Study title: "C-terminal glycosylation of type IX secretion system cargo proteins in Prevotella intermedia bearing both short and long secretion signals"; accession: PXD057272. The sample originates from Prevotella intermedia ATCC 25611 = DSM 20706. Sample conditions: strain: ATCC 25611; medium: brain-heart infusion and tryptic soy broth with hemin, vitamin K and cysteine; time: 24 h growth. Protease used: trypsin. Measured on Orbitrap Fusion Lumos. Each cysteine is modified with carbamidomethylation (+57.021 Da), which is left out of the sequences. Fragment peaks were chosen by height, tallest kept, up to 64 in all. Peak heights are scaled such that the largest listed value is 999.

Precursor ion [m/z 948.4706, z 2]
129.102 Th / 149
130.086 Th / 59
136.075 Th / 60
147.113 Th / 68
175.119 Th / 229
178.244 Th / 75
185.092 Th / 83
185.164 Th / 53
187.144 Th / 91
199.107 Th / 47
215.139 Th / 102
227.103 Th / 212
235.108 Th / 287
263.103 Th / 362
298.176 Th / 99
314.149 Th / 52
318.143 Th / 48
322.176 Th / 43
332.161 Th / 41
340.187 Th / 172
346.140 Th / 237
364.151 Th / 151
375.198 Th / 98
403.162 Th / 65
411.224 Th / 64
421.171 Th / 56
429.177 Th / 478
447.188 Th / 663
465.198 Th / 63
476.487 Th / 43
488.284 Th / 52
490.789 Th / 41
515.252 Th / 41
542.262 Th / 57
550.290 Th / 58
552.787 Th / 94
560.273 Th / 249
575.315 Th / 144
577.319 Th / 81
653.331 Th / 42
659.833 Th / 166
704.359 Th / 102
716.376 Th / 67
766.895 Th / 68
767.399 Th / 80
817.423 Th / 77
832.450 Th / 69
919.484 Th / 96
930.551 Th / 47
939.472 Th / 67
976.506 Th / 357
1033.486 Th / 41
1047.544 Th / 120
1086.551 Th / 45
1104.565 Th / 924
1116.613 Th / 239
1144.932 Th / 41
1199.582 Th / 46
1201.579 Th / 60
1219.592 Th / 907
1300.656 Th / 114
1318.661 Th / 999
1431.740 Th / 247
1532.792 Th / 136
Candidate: DFTTIVDGAGSKESIAER
Chance of being right: 50%
Other contenders: DFTTLVDGAGSKESIAER (confidence 50%)
Leucine and isoleucine cannot be told apart here.
Fragment matches (best match): y1 = 175.119; int(TI-CO) = 187.144; int(TI) = 215.139; a2 = 235.108; b2 = 263.103; b3-H2O = 346.140; b3 = 364.151; y3 = 375.198; b4-H2O = 447.188; b4 = 465.198; y4 = 488.284; y11²⁺ = 552.787; b5-H2O = 560.273; y5 = 575.315; y13²⁺ = 659.833; y6 = 704.359; y14²⁺ = 716.376; y15²⁺ = 766.895; y15²⁺ 13C = 767.399; y16²⁺ = 817.423; y7 = 832.450; y8 = 919.484; p-H2O²⁺ = 939.472; y9 = 976.506; y10 = 1047.544; y11-H2O = 1086.551; y11 = 1104.565; y12-H2O = 1201.579; y12 = 1219.592; y13-H2O = 1300.656; y13 = 1318.661; y14 = 1431.740; y15 = 1532.792